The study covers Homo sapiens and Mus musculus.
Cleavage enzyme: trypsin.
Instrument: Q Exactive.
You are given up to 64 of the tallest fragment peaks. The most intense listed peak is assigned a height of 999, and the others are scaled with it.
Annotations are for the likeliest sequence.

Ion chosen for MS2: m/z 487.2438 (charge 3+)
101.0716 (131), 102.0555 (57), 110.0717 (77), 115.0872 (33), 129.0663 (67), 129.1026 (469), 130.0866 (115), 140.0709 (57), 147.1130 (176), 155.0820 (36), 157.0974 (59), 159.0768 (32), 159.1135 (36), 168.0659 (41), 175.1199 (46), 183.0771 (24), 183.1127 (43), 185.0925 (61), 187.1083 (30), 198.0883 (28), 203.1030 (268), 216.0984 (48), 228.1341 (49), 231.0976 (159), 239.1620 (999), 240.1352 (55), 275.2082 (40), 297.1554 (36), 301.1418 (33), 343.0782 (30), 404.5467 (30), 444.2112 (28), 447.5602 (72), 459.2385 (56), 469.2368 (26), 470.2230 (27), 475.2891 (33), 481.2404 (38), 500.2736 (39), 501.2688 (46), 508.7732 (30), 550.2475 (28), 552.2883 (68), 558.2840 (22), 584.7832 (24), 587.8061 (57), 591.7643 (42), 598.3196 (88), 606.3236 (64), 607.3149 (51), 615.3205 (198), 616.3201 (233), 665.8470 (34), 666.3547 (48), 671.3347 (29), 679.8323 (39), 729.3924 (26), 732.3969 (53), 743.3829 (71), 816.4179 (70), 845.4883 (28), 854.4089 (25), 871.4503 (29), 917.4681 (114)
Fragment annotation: 101.0716 = imm. Q | 102.0555 = imm. E | 110.0717 = imm. H | 129.1026 = y1-H2O | 130.0866 = y1-NH3 | 147.1130 = y1 | 203.1030 = a2 | 231.0976 = b2 | 475.2891 = y4 | 481.2404 = precursor-H2O+++ | 500.2736 = y8++ | 550.2475 = b9++ | 591.7643 = b10-H2O++ | 606.3236 = y5 | 615.3205 = y10++ | 671.3347 = y11-NH3++ | 679.8323 = y11++ | 743.3829 = y6 | 854.4089 = b7 | 871.4503 = y7
Potential peptides:
1. TETEKQHMNTIK, 0.99
Theoretical neutral mass: 1458.7137 Da
Mass error: -2.8 ppm
Intensity explained: 40%
Backbone bonds with an ion: 9 of 11
Measured neutral mass: 1458.710 Da
Further peaks fit a co-eluting peptide: GAVGASVTSSTHEKK/3 at m/z 486.92, with 129.0663 = b2 | 228.1341 = b3 | 275.2082 = y2 | 729.3924 = y6 | 816.4179 = y7 | 917.4681 = y8